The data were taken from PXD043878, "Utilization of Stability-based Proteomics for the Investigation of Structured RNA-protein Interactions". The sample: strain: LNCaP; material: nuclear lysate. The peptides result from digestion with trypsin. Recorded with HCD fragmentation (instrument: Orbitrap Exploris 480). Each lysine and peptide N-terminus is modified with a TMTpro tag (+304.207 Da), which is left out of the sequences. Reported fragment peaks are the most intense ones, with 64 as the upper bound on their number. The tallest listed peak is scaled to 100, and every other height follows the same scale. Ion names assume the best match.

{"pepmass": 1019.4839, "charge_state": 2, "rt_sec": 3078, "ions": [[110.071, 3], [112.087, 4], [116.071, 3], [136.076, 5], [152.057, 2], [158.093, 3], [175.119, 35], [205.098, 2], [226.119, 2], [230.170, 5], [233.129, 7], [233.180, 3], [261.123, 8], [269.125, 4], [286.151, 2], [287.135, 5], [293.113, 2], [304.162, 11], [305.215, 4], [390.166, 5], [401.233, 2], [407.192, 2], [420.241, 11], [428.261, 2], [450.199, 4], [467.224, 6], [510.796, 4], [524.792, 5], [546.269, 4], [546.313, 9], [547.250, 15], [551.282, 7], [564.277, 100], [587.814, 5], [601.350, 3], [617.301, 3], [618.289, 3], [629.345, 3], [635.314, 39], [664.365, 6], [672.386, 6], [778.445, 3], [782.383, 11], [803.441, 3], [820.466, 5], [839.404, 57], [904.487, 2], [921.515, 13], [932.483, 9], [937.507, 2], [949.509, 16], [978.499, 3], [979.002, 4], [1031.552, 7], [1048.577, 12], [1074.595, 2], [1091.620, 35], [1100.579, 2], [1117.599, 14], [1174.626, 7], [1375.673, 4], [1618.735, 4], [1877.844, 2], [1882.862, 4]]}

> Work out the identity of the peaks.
{"175.12": "y1 +R", "304.16": "y2 +E", "467.22": "y3 +Y", "564.28": "y4 +P", "635.31": "y5 +A", "782.38": "y6 +F", "839.40": "y7 +G", "1618.74": "y13", "420.24": "b1 +D", "551.28": "b2 +M", "664.37": "b3 +I", "820.47": "b4 +R", "949.51": "b5 +E", "1048.58": "b6 +V", "158.09": "y1-NH3", "286.15": "y2-H2O", "287.14": "y2-NH3", "450.20": "y3-NH3", "546.27": "y4-H2O", "547.25": "y4-NH3", "617.30": "y5-H2O", "618.29": "y5-NH3", "803.44": "b4-NH3", "932.48": "b5-NH3", "1031.55": "b6-NH3", "921.52": "a5", "205.10": "internal-GF", "233.13": "internal-PY-CO", "261.12": "internal-PY", "293.11": "internal-YE", "390.17": "internal-PYE", "401.23": "internal-MIR", "112.09": "immonium R-NH3", "136.08": "immonium Y", "305.22": "cleaved tag"}

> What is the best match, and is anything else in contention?
DMIREVC(triox)GFAPYER
Confidence: 90%

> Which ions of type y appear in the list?
y1, y2, y3, y4, y5, y6, y7 and y13.